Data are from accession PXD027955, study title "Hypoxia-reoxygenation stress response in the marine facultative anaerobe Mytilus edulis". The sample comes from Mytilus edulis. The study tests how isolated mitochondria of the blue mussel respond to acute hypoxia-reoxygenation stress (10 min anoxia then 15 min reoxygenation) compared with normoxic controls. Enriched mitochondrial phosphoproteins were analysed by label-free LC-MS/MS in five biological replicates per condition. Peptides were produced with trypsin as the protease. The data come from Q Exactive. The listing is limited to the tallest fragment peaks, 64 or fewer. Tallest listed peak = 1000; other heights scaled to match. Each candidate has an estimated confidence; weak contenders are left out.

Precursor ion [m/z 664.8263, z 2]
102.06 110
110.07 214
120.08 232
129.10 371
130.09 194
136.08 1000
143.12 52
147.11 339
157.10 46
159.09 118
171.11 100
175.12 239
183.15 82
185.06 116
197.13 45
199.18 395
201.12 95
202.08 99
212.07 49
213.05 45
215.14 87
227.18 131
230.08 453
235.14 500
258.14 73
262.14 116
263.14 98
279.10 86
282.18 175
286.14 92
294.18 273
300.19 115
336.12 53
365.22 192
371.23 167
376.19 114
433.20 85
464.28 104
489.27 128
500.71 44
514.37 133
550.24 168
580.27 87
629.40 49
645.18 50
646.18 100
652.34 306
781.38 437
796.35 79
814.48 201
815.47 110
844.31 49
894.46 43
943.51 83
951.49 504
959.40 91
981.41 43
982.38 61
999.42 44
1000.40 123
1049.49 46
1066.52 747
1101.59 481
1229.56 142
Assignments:
* 175.12 = y1 +R
* 376.19 = y3 +NS
* 489.27 = y4 +L
* 652.34 = y5 +Y
* 781.38 = y6 +E
* 894.46 = y7 +L
* 951.49 = y8 +G
* 1066.52 = y9 +D
* 1229.56 = y10 +Y
* 263.14 = b2 +VY
* 1049.49 = b9-H2O
* 235.14 = a2
* 286.14 = internal DGL
* 336.12 = internal YDG
* 102.06 = imm E
* 136.08 = imm Y
Best hit: VYDGLEYLNSR
Confidence in the match: 0.99
Competing matches: none close
Monoisotopic mass: 1327.6408 Da; Precursor error: -2.1 ppm; Precursor neutral mass: 1327.638 Da